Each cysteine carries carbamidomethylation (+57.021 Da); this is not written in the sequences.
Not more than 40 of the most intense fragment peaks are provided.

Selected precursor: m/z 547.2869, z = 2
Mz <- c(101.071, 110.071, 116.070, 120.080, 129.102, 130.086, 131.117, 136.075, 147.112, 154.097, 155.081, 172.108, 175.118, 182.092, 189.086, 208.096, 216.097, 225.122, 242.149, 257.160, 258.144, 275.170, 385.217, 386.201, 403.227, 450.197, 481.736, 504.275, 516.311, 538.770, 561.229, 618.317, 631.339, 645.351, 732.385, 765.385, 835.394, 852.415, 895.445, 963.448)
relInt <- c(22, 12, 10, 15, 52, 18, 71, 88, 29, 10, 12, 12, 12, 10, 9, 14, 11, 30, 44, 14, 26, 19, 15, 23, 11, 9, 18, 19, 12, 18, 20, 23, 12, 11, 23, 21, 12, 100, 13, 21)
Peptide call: LQSFNTQQK
Certainty: firm, 99%
Alternative assignments: none
Mods: none | Chemical formula: C47H76N14O16 | Theoretical neutral mass: 1092.5564 Da | Precursor error: +2.6 ppm | Intensity explained: 62% | Cleavages seen: 7 of 8 | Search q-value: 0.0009
Assigned peaks: 101.071 [immonium Q] | 120.080 [immonium F] | 129.102 [y1-H2O] | 130.086 [y1-NH3] | 147.112 [y1] | 216.097 [internal QS] | 225.122 [b2-NH3] | 242.149 [b2] | 257.160 [y2-H2O] | 258.144 [y2-NH3] | 275.170 [y2] | 385.217 [y3-H2O] | 386.201 [y3-NH3] | 403.227 [y3] | 450.197 [internal SFNT] | 481.736 [y8-H2O²⁺] | 504.275 [y4] | 538.770 [prec-NH3²⁺] | 618.317 [y5] | 765.385 [y6] | 835.394 [y7-NH3] | 852.415 [y7] | 963.448 [y8-NH3]

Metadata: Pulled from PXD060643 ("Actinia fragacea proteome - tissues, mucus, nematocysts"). Sample: Actinia fragacea. Sample details: extract: SDT buffer protein extract, trypsin digest. For digestion, trypsin was used. Instrument = Q Exactive HF.